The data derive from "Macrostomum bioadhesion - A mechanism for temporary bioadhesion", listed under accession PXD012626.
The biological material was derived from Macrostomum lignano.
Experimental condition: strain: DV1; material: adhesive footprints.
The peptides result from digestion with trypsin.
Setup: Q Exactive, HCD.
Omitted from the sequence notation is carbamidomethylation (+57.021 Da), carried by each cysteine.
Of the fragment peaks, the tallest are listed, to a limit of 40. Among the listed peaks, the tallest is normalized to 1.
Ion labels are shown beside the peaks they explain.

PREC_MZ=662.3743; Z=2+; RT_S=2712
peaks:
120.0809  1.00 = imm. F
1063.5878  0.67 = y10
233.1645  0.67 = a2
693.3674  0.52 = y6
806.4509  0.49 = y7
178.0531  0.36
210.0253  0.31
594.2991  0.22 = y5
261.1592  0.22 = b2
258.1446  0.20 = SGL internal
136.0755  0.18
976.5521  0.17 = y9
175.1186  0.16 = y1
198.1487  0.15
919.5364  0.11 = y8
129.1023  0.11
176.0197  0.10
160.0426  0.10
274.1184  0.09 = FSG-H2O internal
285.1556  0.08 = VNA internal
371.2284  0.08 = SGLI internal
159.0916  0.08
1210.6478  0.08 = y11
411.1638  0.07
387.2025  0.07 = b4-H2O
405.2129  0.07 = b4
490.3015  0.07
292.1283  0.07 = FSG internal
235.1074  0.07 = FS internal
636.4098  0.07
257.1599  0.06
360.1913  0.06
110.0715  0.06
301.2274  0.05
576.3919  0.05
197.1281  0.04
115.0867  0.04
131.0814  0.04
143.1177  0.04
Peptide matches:
* LFSGLIVNAFSR: 0.99
Modifications: none | Precursor mass error: -0.5 ppm | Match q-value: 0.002 | Observed mass: 1322.734 Da